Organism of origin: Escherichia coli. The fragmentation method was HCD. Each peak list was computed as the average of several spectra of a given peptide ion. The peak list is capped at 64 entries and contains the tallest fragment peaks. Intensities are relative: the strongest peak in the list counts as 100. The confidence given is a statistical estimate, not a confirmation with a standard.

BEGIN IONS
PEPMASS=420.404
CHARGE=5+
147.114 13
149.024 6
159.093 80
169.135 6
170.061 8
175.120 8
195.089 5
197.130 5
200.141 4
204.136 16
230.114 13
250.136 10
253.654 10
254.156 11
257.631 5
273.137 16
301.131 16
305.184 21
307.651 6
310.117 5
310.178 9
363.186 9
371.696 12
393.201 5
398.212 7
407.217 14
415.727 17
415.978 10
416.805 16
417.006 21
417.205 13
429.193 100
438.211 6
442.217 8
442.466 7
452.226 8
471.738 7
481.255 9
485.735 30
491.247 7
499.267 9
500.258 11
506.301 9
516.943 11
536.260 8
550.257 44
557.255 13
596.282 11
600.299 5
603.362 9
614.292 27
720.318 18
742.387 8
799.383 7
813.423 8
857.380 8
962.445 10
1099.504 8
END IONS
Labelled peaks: {"147.114": "y_1+ +K", "204.136": "y_2+ +G", "305.184": "y_3+ +T", "499.267": "y_5+ +GH", "250.136": "y_5++", "614.292": "y_6+ +D", "307.651": "y_6++", "742.387": "y_7+ +K", "371.696": "y_7++", "813.423": "y_8+ +A", "407.217": "y_8++", "500.258": "y_9++ +W", "301.131": "b_2+ +HY", "257.631": "b_4++ +GR", "857.380": "b_7+ +PMD", "429.193": "b_7++", "485.735": "b_8++ +I", "1099.504": "b_9+ +E", "550.257": "b_9++", "481.255": "y_5-H2O+", "596.282": "y_6-H2O+", "363.186": "y_7-NH3++", "398.212": "y_8-H2O++", "491.247": "y_9-H2O++", "273.137": "a_2+", "416.805": "p-H2O^5", "417.006": "p-NH3^5", "195.089": "GH internal", "200.141": "AK internal", "310.117": "DGH internal", "438.211": "KDGH internal", "159.093": "immonium W", "417.205": "p-NH3^5 isotope"}
Matches: {"HYGRPMDIEWAKDGHTGK": "very high, 99%"}
Chemical formula: C92H136N28O27S; Intensity explained: 71%; From protein: Phosphoenolpyruvate synthase (ppsA, P23538); Protein positions: 312-329